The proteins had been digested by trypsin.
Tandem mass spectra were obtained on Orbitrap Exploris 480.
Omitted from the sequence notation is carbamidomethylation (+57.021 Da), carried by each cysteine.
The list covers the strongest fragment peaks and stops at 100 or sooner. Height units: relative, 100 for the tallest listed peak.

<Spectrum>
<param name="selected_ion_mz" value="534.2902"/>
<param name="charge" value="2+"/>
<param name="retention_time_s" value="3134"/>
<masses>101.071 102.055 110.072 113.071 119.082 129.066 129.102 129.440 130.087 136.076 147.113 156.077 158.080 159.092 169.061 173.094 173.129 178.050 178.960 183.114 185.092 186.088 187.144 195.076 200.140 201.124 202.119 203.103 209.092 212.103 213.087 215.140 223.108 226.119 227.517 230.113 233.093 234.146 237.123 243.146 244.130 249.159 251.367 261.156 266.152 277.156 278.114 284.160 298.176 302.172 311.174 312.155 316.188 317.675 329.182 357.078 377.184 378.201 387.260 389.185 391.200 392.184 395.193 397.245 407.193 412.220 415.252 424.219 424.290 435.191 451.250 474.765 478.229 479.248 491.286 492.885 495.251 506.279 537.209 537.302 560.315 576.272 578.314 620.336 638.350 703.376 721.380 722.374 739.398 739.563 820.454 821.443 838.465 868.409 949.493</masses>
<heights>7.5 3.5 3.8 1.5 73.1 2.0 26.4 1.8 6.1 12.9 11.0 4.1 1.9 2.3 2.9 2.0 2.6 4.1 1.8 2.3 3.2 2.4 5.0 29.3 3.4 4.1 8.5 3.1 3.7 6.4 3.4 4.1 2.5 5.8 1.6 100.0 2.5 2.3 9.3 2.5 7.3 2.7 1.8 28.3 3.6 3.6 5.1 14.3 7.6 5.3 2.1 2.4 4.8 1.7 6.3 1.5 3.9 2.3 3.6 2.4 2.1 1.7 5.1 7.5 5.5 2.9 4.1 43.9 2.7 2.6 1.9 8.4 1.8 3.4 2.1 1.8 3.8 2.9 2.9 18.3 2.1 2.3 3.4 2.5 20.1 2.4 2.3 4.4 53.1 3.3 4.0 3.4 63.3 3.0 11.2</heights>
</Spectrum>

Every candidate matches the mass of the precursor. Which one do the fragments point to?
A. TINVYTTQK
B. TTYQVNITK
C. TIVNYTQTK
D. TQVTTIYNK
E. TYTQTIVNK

Candidate D, TQVTTIYNK.

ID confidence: high, 99%
Annotation:
- y1, 147.11
- y2, 261.16
- y3, 424.22
- y4, 537.30
- y5, 638.35
- y6, 739.40
- y7, 838.47
- b2, 230.11
- b3, 329.18
- y1-H2O, 129.10
- y1-NH3, 130.09
- y2-H2O, 243.15
- y2-NH3, 244.13
- y3-NH3, 407.19
- y5-H2O, 620.34
- y6-NH3, 722.37
- y7-H2O, 820.45
- y7-NH3, 821.44
- y8-NH3, 949.49
- y8-H2O^2, 474.77
- b2-H2O, 212.10
- b2-NH3, 213.09
- b3-H2O, 311.17
- b3-NH3, 312.16
- b4-H2O, 412.22
- a2, 202.12
- internal VT-CO, 173.13
- internal VT-H2O, 183.11
- internal TT-H2O, 185.09
- internal TI-CO, 187.14
- internal VT, 201.12
- internal TT, 203.10
- internal TI, 215.14
- internal IY-CO, 249.16
- internal IY, 277.16
- internal YN, 278.11
- internal VTT-H2O, 284.16
- internal TTI-H2O, 298.18
- internal VTT, 302.17
- internal TTI, 316.19
- internal TIY, 378.20
- internal IYN, 391.20
- internal VTTI, 415.25
- internal TTIY, 479.25
- imm Q, 101.07
- imm Y, 136.08